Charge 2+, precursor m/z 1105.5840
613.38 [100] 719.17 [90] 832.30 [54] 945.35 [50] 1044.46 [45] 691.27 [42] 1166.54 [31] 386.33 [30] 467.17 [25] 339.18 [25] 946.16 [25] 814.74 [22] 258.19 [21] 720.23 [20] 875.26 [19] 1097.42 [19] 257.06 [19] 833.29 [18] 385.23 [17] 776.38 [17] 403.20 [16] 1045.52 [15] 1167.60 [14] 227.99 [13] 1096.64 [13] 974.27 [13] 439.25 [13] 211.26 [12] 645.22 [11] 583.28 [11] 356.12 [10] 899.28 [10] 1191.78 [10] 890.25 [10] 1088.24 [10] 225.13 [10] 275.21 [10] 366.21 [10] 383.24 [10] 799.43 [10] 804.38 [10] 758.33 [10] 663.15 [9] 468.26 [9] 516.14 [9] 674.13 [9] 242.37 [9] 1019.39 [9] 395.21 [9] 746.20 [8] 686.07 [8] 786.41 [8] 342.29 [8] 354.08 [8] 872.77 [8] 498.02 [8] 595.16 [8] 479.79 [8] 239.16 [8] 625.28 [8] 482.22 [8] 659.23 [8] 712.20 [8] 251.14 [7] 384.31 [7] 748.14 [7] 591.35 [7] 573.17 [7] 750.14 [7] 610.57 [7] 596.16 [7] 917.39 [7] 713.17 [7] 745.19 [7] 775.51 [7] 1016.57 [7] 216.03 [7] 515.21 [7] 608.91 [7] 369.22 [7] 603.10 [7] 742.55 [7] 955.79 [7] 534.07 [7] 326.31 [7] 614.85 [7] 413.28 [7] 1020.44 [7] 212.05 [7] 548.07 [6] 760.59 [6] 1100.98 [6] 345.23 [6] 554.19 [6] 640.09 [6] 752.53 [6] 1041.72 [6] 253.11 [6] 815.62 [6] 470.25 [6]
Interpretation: [Gln->pyro-Glu]-QELIDHIIVFENYPLQQK - 99%
Explained intensity: 53%; Cleavages seen: 12 of 17; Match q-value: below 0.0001; Species: Bacillus subtilis; Observed mass: 2209.153 Da; Stretches of unproven order: Q1-L3, D5-H6, E11-N12, Q17-K18
Fragment matches: 257.06: y(2)-H2O, 275.21: y(2), 354.08: b(3), 385.23: y(3)-H2O, 403.20: y(3), 439.25: a(4), 467.17: b(4), 468.26: b(4) isotope, 516.14: y(4), 554.19: a(5), 613.38: y(5), 691.27: a(6), 719.17: b(6), 720.23: b(6) isotope, 758.33: y(6)-H2O, 776.38: y(6), 799.43: b(13)++, 804.38: a(7), 832.30: b(7), 833.29: b(7) isotope, 917.39: a(8), 945.35: b(8), 946.16: b(8) isotope, 1019.39: y(8), 1020.44: y(8) isotope, 1044.46: b(9), 1045.52: b(9) isotope, 1096.64: p-H2O++, 1166.54: y(9), 1167.60: y(9) isotope

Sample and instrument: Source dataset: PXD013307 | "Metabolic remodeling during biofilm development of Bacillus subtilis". Organism: Bacillus subtilis subsp. subtilis NCIB 3610 = ATCC 6051 = DSM 10. Conditions of this sample: strain: NCIB 3610; material: pellicle biofilm cells; time: 32 h. Enzyme used for proteolysis: trypsin. The fragmentation method was HCD. The fragment scans are low resolution (about ±0.5 m/z).